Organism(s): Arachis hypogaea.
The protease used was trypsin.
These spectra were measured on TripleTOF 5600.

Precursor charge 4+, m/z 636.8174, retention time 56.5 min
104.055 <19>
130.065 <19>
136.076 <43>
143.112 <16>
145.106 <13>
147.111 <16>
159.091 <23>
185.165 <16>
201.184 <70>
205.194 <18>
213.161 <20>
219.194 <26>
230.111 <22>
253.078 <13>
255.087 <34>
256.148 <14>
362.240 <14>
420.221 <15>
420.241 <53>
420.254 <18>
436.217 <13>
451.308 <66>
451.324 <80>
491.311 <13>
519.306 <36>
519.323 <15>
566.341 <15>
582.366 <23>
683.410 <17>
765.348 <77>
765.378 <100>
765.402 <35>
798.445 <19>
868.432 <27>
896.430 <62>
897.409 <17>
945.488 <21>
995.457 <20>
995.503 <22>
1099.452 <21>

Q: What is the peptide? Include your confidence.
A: [iTRAQ8plex]-DVMDMVLVTQYFDTMK[iTRAQ8plex] (0.99)

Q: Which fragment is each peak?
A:
451.324: y1+
582.366: y2+
683.410: y3+
798.445: y4+
945.488: y5+
420.241: b1+
519.306: b2+
765.378: b4+
896.430: b5+
995.503: b6+
491.311: a2+
868.432: a5+
185.165: VL-CO internal
213.161: VL internal
104.055: immonium M
136.076: immonium Y

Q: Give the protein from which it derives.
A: Band 7 domain-containing protein (Ahy_A01g000045, A0A445EJ85), residues 232 to 247; number of other genes with the same peptide: 3.

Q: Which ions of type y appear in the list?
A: y1, y2, y3, y4 and y5.

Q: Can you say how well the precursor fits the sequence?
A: The calculated m/z comes out at 636.8307, for an error of -20.8 ppm.